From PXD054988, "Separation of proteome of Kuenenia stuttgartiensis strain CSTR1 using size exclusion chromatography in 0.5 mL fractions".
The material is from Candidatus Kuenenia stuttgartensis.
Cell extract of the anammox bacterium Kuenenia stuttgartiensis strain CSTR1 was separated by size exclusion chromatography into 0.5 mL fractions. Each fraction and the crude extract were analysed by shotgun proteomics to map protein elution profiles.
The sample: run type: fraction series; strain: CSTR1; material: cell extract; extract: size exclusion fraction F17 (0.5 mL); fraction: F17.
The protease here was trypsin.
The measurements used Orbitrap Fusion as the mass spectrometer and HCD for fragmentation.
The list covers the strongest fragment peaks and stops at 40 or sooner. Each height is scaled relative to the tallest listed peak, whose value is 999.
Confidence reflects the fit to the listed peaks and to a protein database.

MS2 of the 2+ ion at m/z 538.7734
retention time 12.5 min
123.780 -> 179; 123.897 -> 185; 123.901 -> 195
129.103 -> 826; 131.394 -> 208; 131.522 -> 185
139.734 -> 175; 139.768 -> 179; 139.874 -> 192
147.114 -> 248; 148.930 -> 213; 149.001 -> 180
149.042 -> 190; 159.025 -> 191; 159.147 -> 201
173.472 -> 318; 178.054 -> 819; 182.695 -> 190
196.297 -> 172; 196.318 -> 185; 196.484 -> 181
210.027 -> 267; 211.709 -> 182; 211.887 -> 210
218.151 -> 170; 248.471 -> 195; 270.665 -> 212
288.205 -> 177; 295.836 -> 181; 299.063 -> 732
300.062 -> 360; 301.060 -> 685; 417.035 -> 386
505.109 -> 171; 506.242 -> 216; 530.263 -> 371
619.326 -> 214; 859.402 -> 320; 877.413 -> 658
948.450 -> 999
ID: KAEELC[Carbamidomethyl]GAAK
ID confidence: 99%
Not ruled out: none
PTMs: carbamidomethylation on C6
Molecular formula: C44H77N13O16S
Matched intensity: 33%
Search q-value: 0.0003
Taxon: Kuenenia stuttgartiensis
Measured neutral mass: 1075.532 Da
Order taken from the database: C6-A8
Ion assignments: y1 (147.114), y2 (218.151), y5 (506.242), y6 (619.326), y8 (877.413), y9 (948.450), b8 (859.402), y1-H2O (129.103), parent-NH3 2+ (530.263)